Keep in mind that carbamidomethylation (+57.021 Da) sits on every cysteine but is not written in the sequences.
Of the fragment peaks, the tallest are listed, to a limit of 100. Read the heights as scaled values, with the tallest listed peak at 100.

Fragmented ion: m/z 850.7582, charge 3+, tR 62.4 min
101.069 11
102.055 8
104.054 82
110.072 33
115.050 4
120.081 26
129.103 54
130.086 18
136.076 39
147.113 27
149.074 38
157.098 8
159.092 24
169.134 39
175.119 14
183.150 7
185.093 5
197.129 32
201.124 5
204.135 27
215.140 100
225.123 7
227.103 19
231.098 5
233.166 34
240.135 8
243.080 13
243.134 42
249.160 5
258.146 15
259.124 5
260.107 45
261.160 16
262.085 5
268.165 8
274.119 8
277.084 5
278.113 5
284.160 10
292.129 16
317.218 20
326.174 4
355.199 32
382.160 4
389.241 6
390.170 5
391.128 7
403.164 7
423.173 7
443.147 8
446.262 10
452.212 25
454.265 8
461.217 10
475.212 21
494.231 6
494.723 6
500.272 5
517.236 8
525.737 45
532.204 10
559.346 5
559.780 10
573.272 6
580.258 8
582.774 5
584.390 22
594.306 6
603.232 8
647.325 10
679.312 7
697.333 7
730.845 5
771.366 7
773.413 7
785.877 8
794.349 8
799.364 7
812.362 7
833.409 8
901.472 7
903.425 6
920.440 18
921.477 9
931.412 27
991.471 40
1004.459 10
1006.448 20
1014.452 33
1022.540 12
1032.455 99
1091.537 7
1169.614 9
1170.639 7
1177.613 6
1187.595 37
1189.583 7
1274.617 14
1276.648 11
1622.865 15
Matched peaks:
147.113  y1
389.241  y3
647.325  y5
833.409  y6
920.440  y7
991.471  y8
1187.595  y10
594.306  y10²⁺
1274.617  y11
243.134  b2
697.333  b6
812.362  b7
475.212  b8²⁺
525.737  b9²⁺
1276.648  b11
129.103  y1-H2O
130.086  y1-NH3
258.146  y2-H2O
259.124  y2-NH3
500.272  y4-H2O
903.425  y7-NH3
452.212  y7-NH3²⁺
225.123  b2-H2O
580.258  b5-H2O
679.312  b6-H2O
794.349  b7-H2O
931.412  b8-H2O
1032.455  b9-H2O
573.272  b10-H2O²⁺
102.055  a1
215.140  a2
157.098  int(SP-CO)
169.134  int(PV-CO)
185.093  int(SP)
197.129  int(PV)
201.124  int(LS)
268.165  int(PVA)
274.119  int(SW)
284.160  int(SPV)
355.199  int(SPVA)
403.164  int(SWE)
532.204  int(SWEE)
104.054  immonium M
110.072  immonium H
159.092  immonium W
ID: EIMSHVDHTLLSPVASWEEIEK
Confidence in the match: 0.99
Other candidates: none found
Modified residues: none; Chemical formula: C113H176N28O37S; Calculated mass: 2549.2472 Da; Precursor mass error: +2.2 ppm; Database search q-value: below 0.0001

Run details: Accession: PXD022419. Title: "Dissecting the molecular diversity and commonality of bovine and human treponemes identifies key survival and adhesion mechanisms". Cleaved with trypsin. The mass spectrometer used for acquisition was Q Exactive.